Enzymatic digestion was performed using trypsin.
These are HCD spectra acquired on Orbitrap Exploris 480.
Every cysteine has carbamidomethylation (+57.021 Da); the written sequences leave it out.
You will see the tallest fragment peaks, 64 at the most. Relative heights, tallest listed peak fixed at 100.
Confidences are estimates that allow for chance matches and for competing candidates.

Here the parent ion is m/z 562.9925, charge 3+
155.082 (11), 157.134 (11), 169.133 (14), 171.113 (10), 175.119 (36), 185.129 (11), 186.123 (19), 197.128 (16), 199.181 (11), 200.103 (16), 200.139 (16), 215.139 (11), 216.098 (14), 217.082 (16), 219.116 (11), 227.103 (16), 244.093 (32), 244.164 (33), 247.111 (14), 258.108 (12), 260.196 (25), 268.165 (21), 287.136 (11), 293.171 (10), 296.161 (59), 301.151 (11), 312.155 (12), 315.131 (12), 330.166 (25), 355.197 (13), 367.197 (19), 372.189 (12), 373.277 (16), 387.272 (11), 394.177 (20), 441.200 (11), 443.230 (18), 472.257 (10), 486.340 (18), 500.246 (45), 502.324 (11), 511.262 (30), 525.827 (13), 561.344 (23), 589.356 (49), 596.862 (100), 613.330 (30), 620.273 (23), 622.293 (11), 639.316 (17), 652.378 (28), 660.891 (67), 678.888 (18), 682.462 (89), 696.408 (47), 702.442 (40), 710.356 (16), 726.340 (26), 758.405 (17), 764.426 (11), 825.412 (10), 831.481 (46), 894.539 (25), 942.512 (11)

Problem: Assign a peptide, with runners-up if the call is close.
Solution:
1) [Gln->pyro-Glu]-QALAQAARPDPVVVLR (very strong)

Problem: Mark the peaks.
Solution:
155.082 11 a(2)
157.134 11 unknown
169.133 14 unknown
171.113 10 unknown
175.119 36 y(1)
185.129 11 unknown
186.123 19 unknown
197.128 16 unknown
199.181 11 unknown
200.103 16 unknown
200.139 16 unknown
215.139 11 unknown
216.098 14 unknown
217.082 16 unknown
219.116 11 unknown
227.103 16 unknown
244.093 32 unknown
244.164 33 unknown
247.111 14 unknown
258.108 12 unknown
260.196 25 unknown
268.165 21 a(3)
287.136 11 unknown
293.171 10 unknown
296.161 59 b(3)
301.151 11 unknown
312.155 12 int. DPV
315.131 12 unknown
330.166 25 unknown
355.197 13 unknown
367.197 19 b(4)
372.189 12 unknown
373.277 16 unknown
387.272 11 y(3)
394.177 20 unknown
441.200 11 unknown
443.230 18 unknown
472.257 10 unknown
486.340 18 y(4)
500.246 45 unknown
502.324 11 unknown
511.262 30 unknown
525.827 13 y(9)++
561.344 23 y(10)++
589.356 49 unknown
596.862 100 y(11)++
613.330 30 unknown
620.273 23 unknown
622.293 11 unknown
639.316 17 unknown
652.378 28 y(12)-NH3++
660.891 67 y(12)++
678.888 18 unknown
682.462 89 y(6)
696.408 47 y(13)++
702.442 40 unknown
710.356 16 unknown
726.340 26 unknown
758.405 17 unknown
764.426 11 unknown
825.412 10 unknown
831.481 46 unknown
894.539 25 y(8)
942.512 11 unknown

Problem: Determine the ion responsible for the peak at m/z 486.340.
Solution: m/z: 486.340 | Ion: y(4) | Description: the last 4 residues (VVLR), charge 1+

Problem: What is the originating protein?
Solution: DUF1835 domain-containing protein (Rmet_3374, Q1LHY0), residues 18 to 33.